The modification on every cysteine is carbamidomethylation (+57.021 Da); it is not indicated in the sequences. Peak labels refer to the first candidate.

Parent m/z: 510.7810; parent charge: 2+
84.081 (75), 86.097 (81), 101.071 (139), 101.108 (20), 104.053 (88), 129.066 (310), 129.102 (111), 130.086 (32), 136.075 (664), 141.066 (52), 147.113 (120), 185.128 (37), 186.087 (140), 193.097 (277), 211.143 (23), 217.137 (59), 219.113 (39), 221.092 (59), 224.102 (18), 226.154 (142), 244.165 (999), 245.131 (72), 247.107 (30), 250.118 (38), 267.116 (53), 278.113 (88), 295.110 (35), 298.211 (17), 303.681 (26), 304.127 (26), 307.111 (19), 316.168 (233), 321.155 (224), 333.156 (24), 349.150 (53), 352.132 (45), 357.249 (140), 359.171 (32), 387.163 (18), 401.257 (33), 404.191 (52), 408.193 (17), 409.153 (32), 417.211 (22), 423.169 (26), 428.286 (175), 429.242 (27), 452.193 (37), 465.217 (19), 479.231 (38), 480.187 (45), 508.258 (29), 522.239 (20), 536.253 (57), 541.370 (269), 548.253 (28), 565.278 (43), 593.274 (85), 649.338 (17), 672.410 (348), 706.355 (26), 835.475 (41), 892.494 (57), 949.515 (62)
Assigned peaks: y1 = 147.113; y2 = 244.165; y3 = 357.249; y4 = 428.286; y5 = 541.370; y6 = 672.410; y7 = 835.475; y8 = 892.494; y9 = 949.515; b2 = 129.066; b3 = 186.087; b4 = 349.150; b5 = 480.187; b6 = 593.274; y1-18 = 129.102; y1-17 = 130.086; y2-18 = 226.154; a2 = 101.071; a4 = 321.155; a5 = 452.193; a6 = 565.278; internal-IA = 185.128; internal-GY-28 = 193.097; internal-LP = 211.143; internal-MI-28 = 217.137; internal-GY = 221.092; internal-MI = 245.131; internal-YM-28 = 267.116; internal-GGY = 278.113; internal-YM = 295.110; internal-IAL = 298.211; internal-MIA = 316.168; internal-GYM = 352.132; internal-YMI = 408.193; internal-GGYM = 409.153; internal-GYMI = 465.217; internal-YMIA = 479.231; imm. K-17 = 84.081; imm. L/I = 86.097; imm. K = 101.108; imm. M = 104.053; imm. Y = 136.075
Call: AGGYMIALPK, probability 99%
Calculated mass: 1019.5474 Da; Precursor error: +0.1 ppm; Cleavages seen: 9 of 9; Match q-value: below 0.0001; Protein's organism: Streptococcus mutans; Observed mass: 1019.547 Da; Residues the ladder does not order: none

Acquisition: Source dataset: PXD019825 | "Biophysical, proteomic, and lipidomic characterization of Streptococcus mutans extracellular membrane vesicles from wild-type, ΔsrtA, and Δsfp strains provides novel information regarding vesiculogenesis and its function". Sample species: Streptococcus mutans serotype C. Sample conditions: material: cytoplasmic membrane; medium: Terleckyj defined medium; genotype: wild type. The protease here was trypsin. The experiment used Q Exactive HF as its mass spectrometer.